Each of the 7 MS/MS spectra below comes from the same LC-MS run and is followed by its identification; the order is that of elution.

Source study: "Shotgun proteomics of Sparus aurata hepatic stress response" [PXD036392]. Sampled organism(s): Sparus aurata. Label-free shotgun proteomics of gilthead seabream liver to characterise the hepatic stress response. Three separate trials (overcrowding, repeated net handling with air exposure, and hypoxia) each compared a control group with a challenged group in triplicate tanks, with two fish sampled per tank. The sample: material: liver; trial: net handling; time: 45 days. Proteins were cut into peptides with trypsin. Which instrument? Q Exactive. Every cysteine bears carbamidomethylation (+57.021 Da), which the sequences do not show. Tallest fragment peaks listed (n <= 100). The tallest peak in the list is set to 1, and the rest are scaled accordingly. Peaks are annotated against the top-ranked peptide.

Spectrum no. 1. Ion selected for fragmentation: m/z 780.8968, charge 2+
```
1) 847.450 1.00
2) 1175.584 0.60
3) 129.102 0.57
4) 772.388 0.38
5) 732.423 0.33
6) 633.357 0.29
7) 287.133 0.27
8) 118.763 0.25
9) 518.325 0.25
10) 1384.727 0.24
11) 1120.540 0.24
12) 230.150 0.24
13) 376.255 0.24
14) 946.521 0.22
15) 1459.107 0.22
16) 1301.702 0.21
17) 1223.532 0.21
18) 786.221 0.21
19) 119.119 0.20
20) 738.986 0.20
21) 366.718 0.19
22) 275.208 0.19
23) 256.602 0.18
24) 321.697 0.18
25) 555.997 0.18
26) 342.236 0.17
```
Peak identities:
- 129.102: y1-H2O+
- 230.150: int(TK)
- 275.208: y2+
- 287.133: b4+
- 376.255: y3+
- 518.325: y5+
- 633.357: y6+
- 732.423: y7+
- 772.388: precursor-NH3++
- 847.450: y8+
- 946.521: y9+
- 1175.584: y11+
Suggested sequence: AGTGVDNVDVDAATKK
How sure: 99%
Matched intensity: 61%
Protein: D-3-phosphoglycerate dehydrogenase (PHGDH, A0A671YUI3)

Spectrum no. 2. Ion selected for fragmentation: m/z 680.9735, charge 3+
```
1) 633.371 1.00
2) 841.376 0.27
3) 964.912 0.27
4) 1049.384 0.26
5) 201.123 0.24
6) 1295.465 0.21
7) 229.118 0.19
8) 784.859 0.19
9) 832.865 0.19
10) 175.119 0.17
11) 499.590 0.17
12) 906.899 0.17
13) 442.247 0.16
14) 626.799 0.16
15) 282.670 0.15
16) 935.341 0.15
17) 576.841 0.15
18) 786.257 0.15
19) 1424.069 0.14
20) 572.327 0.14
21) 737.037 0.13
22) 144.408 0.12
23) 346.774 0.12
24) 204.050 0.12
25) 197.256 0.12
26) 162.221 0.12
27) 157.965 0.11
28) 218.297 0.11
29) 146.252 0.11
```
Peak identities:
- 175.119: y1+
- 201.123: a2+
- 229.118: b2+
- 626.799: y10++
- 633.371: y5+
- 832.865: y14-NH3++
- 841.376: y14++
- 906.899: y15++
Suggested sequence: IDMNSNNGCMRDPTLFR
How sure: 90%
Matched intensity: 43%
Protein: Bifunctional glutamate/proline--tRNA ligase (EPRS1, A0A671YUF6)

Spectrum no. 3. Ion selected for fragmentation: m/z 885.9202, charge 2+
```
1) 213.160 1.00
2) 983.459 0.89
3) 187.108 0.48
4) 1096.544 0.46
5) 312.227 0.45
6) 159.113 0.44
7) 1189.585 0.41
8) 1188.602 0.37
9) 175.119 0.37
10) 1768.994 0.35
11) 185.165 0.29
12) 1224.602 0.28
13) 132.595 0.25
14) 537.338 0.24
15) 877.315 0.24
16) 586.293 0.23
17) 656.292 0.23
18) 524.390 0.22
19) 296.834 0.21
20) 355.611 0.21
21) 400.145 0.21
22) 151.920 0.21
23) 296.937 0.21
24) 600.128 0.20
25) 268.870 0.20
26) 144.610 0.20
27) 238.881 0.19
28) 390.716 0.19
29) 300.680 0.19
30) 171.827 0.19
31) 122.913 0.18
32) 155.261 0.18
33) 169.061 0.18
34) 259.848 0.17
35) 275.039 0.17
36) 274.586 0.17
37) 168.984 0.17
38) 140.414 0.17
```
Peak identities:
- 159.113: a2+
- 175.119: y1+
- 187.108: b2+
- 983.459: y8+
- 1096.544: y9+
- 1224.602: y10+
Suggested sequence: SVADSSQLSLQYMADR
How sure: 90%
Matched intensity: 27%
Protein: Isoaspartyl peptidase/L-asparaginase (si:dkey-103j14.5, A0A671WST8)

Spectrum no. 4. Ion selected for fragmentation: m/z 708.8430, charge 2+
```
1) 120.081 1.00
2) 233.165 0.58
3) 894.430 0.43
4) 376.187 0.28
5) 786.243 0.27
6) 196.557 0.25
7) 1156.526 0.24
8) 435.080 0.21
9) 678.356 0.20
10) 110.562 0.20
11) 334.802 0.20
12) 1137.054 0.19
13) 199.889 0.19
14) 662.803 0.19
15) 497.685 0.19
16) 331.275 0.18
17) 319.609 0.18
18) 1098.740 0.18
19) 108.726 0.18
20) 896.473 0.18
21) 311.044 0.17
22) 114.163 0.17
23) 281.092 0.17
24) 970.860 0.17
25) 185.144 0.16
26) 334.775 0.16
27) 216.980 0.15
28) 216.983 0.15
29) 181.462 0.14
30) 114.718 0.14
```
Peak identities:
- 120.081: Imm-F
- 233.165: a2+
- 376.187: b3+
- 678.356: y5+
- 894.430: y7+
- 1156.526: y9+
Suggested sequence: LFDFTDFDIQR
How sure: 90%
Matched intensity: 39%
Protein: Epoxide hydrolase (EPHX1, A0A671TW86)

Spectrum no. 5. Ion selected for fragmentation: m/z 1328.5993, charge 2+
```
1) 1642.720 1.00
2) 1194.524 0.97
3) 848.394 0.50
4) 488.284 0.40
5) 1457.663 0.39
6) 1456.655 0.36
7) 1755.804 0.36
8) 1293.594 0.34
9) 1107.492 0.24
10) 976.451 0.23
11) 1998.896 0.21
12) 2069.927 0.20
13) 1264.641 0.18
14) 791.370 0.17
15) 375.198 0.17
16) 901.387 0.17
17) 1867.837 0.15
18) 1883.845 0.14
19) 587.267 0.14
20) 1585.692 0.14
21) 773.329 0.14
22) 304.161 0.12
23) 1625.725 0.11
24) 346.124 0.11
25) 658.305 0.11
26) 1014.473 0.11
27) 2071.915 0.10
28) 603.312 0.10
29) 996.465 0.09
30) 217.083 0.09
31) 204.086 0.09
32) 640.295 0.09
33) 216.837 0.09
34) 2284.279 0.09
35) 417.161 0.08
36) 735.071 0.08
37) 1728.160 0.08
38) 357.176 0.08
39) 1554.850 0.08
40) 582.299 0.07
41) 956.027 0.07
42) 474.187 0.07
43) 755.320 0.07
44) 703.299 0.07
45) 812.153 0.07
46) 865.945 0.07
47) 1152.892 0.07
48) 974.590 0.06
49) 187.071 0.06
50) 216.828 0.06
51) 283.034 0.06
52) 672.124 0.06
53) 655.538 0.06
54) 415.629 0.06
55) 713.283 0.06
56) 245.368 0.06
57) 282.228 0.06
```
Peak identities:
- 187.071: int(AD)
- 217.083: int(SE)
- 304.161: y2+
- 346.124: int(SEE)
- 357.176: int(DQI)
- 375.198: y3+
- 417.161: int(SEEA)
- 488.284: y4+
- 587.267: b6+
- 603.312: y5+
- 640.295: b7-H2O+
- 658.305: b7+
- 755.320: b8-H2O+
- 773.329: b8+
- 791.370: y7+
- 848.394: y8+
- 901.387: b9+
- 976.451: y9+
- 996.465: b10-H2O+
- 1014.473: b10+
- 1107.492: y10+
- 1194.524: y11+
- 1293.594: y12+
- 1456.655: y13+
- 1457.663: y13+ iso1
- 1585.692: y14+
- 1642.720: y15+
- 1755.804: y16+
- 1998.896: y18+
- 2069.927: y19+
Suggested sequence: GLSEEAADQIGEYVSMQGGMDLAER
How sure: 99%
Matched intensity: 77%
Protein: histidine--tRNA ligase (HARS1, A0A671VC14)

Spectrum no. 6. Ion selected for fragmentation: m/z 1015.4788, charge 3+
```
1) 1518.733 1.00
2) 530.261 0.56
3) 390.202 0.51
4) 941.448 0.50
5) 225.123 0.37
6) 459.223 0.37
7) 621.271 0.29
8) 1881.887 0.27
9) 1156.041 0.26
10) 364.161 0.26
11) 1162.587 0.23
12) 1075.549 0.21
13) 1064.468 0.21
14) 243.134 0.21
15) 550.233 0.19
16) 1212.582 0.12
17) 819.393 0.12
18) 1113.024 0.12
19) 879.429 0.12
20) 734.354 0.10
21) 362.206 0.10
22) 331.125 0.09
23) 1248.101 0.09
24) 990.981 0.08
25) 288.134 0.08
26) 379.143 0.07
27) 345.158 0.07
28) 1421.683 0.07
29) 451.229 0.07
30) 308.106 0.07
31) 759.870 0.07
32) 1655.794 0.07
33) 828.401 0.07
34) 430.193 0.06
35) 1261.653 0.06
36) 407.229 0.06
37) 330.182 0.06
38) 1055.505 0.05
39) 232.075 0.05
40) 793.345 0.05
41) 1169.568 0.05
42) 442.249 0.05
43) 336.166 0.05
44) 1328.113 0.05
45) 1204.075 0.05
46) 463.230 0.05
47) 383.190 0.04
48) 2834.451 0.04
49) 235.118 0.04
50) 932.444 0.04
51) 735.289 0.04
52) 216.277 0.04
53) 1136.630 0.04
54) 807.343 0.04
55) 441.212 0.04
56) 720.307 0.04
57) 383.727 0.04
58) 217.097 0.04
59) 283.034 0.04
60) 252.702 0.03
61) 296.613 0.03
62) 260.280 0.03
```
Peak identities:
- 225.123: b2-H2O+
- 232.075: int(CA)
- 235.118: int(HP)
- 243.134: b2+
- 308.106: int(FC)
- 331.125: int(SNE)
- 345.158: int(CAI)
- 362.206: a3+
- 364.161: int(PEH)
- 379.143: int(FCA)
- 390.202: b3+
- 430.193: int(SNEV)
- 451.229: y3+
- 463.230: int(VPEH)
- 550.233: b4+
- 621.271: b5+
- 734.354: b6+
- 759.870: y13++
- 819.393: y14-H2O++
- 828.401: y14++
- 879.429: y7+
- 932.444: y16-H2O++
- 941.448: y16++
- 990.981: y17++
- 1055.505: y18++
- 1064.468: b9+
- 1075.549: y9+
- 1156.041: y20++
- 1162.587: y10+
- 1204.075: y21-NH3++
- 1212.582: y21++
- 1248.101: y22++
- 1261.653: y11+
- 1328.113: y23++
- 1421.683: y12+
- 1518.733: y13+
- 1655.794: y14+
- 1881.887: y16+
Suggested sequence: [Acetyl]-SLFCAISNEVPEHPCVSPVSNQVFER
How sure: 99%
Matched intensity: 76%
Protein: Pre-mRNA-processing factor 19 (PRPF19, A0A671WYI7)

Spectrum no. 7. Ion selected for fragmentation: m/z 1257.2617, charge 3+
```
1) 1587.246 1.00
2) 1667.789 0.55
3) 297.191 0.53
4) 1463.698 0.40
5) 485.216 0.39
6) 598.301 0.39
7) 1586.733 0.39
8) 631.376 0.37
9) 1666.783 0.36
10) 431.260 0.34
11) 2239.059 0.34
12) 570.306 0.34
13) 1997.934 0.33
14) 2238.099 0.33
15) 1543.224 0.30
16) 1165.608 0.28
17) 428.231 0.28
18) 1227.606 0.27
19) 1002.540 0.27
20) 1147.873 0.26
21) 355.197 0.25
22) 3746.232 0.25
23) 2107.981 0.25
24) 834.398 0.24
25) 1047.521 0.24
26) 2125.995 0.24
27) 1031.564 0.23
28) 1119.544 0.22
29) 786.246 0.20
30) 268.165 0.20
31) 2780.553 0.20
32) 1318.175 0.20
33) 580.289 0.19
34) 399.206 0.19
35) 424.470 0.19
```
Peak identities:
- 268.165: int(PGI)
- 355.197: int(PGIS)
- 431.260: y4+
- 485.216: b6+
- 570.306: a7+
- 580.289: b7-H2O+
- 598.301: b7+
- 631.376: y6+
- 1002.540: y9+
- 1119.544: y19++
- 1165.608: y10+
- 1543.224: y26++
- 1586.733: y27++
- 1587.246: y27++ iso1
- 1666.783: y14+
- 1667.789: y14+ iso1
- 2107.981: y18-NH3+
- 2238.099: y19+
Suggested sequence: AAMGPGISCMNDLTIIQTTQGFCHYLEESLGNLK
How sure: 90%
Matched intensity: 58%
Protein: Phosphoglucomutase 2 (PGM2, A0A671TY70)